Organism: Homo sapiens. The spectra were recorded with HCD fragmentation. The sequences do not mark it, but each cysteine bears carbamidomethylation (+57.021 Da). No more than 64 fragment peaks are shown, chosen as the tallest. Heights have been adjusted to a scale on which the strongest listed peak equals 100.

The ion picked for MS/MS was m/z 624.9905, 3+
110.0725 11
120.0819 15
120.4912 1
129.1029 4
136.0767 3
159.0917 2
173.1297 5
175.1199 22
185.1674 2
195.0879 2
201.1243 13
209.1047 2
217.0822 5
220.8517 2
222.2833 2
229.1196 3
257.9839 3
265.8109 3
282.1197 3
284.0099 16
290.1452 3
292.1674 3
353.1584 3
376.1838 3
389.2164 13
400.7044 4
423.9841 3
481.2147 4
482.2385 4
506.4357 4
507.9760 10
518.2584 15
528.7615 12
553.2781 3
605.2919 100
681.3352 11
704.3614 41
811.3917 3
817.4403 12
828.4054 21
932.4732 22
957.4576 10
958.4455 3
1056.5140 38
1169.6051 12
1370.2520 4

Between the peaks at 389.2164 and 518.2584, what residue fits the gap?
The separation is 129.0420, consistent with glutamate (E) at residue mass 129.0426.

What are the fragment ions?
175.1199 = y1 +R | 290.1452 = y2 +D | 389.2164 = y3 +V | 518.2584 = y4 +E | 605.2919 = y5 +S | 704.3614 = y6 +V | 817.4403 = y7 +L | 932.4732 = y8 +D | 201.1243 = b2 +VT | 482.2385 = b5 +SGH | 553.2781 = b6 +A | 681.3352 = b7 +Q | 828.4054 = b8 +F | 1056.5140 = b10 +LD | 528.7615 = b10^2 | 1169.6051 = b11 +L | 173.1297 = a2 | 195.0879 = internal GH | 209.1047 = internal HA | 217.0822 = internal SE | 229.1196 = internal LD | 282.1197 = internal SGH | 353.1584 = internal SGHA | 110.0725 = immonium H | 120.0819 = immonium F

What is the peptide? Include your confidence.
VTSGHAQFLDLVSEVDR
Est. probability: 0.99

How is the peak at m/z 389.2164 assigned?
The signal at m/z 389.2164 corresponds to y3, namely the last 3 residues (VDR), charge 1+.

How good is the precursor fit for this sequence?
The theoretical m/z is 624.9865, which gives an error of +6.4 ppm.

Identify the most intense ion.
What appears at m/z 605.2919 is y5, namely the last 5 residues (SEVDR), charge 1+.

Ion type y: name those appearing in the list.
y1, y2, y3, y4, y5, y6, y7 and y8.